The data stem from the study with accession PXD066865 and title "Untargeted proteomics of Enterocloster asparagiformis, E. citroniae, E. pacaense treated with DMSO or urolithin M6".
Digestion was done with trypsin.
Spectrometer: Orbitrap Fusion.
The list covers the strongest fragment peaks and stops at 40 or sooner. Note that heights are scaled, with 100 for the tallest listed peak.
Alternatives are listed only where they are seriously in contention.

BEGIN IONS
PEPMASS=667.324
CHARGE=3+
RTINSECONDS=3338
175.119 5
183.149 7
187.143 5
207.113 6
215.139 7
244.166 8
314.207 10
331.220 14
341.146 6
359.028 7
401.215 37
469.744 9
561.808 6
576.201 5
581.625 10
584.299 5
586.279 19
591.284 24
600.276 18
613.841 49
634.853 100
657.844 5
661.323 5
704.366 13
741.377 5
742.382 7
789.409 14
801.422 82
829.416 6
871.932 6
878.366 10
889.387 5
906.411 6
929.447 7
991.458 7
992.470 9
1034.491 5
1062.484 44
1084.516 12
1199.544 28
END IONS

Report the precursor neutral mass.
The m/z less the proton mass (1.00728), all multiplied by 3, is 1998.950 Da.

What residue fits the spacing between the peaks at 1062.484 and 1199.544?
Spacing 137.060 -> histidine (H), residue mass 137.059.

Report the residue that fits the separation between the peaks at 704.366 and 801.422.
The gap is 97.056, which matches proline (P), residue mass 97.053.

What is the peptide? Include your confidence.
AADGEYRDIAHPINSNTR (0.99)

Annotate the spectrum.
{"801.422": "y7", "1062.484": "b10", "401.215": "y7 2+", "1199.544": "b11", "591.284": "y5", "600.276": "b11 2+", "704.366": "y6", "878.366": "b8", "581.625": "y15 3+", "469.744": "y8 2+", "929.447": "y16 2+", "991.458": "b9", "561.808": "y10 2+", "871.932": "y15 2+", "661.323": "precursor-H2O 3+", "175.119": "y1", "1034.491": "a10"}